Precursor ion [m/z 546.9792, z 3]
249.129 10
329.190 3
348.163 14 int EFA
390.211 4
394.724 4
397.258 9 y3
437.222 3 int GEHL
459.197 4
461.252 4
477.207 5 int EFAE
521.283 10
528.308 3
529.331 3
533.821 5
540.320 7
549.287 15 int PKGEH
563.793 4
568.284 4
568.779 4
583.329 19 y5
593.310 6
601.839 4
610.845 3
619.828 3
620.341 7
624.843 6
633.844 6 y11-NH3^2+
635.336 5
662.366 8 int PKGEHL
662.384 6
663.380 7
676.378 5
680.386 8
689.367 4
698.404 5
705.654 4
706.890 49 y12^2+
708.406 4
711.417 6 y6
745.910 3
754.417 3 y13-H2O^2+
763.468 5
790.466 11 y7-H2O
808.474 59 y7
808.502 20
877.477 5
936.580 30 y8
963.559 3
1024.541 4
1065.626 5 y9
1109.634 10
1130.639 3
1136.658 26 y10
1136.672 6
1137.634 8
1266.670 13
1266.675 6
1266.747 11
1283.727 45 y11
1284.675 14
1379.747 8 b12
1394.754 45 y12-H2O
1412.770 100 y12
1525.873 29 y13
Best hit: IIEFAEKPKGEHLK
Confidence in the match: 0.99
Mods: none | Molecular formula: C76H123N19O21 | Intensity explained: 66% | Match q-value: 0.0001 | Observed mass: 1637.916 Da | Order not fixed by the main ion series: G10-E11, L13-K14

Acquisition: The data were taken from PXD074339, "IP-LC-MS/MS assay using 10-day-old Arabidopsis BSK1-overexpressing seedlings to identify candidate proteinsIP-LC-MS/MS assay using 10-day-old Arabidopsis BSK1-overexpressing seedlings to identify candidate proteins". Sample: Arabidopsis thaliana. Recorded for this sample: material: seedlings; time: 10 days; extract: anti-GFP immunoprecipitation. Digest: trypsin. Instrument = timsTOF Pro; fragmentation = CID.